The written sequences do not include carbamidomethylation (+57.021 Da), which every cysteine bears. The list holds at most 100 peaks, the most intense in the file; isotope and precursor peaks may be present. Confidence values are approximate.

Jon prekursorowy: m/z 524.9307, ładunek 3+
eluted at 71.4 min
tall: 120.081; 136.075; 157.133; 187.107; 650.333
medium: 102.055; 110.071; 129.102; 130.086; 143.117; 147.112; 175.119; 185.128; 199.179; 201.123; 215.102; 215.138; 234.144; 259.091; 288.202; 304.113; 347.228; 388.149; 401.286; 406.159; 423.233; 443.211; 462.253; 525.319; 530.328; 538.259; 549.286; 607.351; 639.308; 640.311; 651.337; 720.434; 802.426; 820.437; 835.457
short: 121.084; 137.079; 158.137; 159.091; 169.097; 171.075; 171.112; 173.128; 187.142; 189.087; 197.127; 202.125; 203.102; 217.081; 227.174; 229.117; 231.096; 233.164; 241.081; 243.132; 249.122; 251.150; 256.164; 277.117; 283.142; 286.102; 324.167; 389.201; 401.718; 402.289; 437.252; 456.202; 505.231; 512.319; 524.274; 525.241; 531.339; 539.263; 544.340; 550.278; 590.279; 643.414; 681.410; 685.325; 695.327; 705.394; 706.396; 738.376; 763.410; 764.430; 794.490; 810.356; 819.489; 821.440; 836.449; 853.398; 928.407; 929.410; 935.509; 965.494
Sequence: AIEEFYGLTSDISK
ID confidence: 99%
Next best: none
Modifications: none
Precursor mass error: -1.0 ppm
Explained intensity: 58%
Bonds covered: 11 of 13
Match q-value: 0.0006
Precursor neutral mass: 1571.770 Da
Peptide ends: one end was not made by the enzyme
Stretches of unproven order: A1-I2
Marked peaks: 136.08 immonium Y, 157.13 a_2, 120.08 immonium F, 650.33 y_6, 234.14 y_2, 549.29 y_5, 820.44 y_8, 185.13 b_2, 201.12 int. IS, 129.10 y_1-H2O, 259.09 int. EE, 147.11 y_1, 651.34 y_6 iso1, 347.23 y_3, 143.12 int. GL-CO, 304.11 int. TSD, 802.43 y_8-H2O, 462.25 y_4, 102.06 immonium E, 215.14 int. LT, 130.09 y_1-NH3, 443.21 b_4, 406.16 int. EEF, 388.15 int. EEF-H2O, 821.44 y_8 iso1, 243.13 int. IE, 189.09 int. TS, 229.12 int. DI, 171.11 int. GL, 231.10 int. EE-CO, 173.13 int. IS-CO, 277.12 int. EF, 763.41 y_7, 590.28 b_5, 241.08 int. EE-H2O, 401.72 y_8-H2O²⁺, 121.08 immonium F iso1, 965.49 y_9-H2O, 197.13 int. LT-H2O, 249.12 int. EF-CO, 158.14 a_2 iso1, 171.08 int. TS-H2O, 187.14 int. LT-CO, 137.08 immonium Y iso1, 810.36 b_7, 286.10 int. TSD-H2O, 202.13 int. IS iso1

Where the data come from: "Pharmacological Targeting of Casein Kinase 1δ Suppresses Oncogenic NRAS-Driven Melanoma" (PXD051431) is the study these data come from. In terms of species, the sample is from Homo sapiens. FLAG-S tandem affinity purification (anti-FLAG gel, 3xFLAG elution, S-protein agarose), on-bead reduction, alkylation, trypsin digestion, C18 desalting; EASY-nLC 1200 with Orbitrap mass spectrometer, MaxQuant search against human UniProt. The sample: material: cells; treatment: bait: FLAG-S-USP46; extract: tandem affinity purification (anti-FLAG then S-protein). Protein cleavage by trypsin. The mass spectrometer used was Q Exactive, with HCD as the fragmentation method.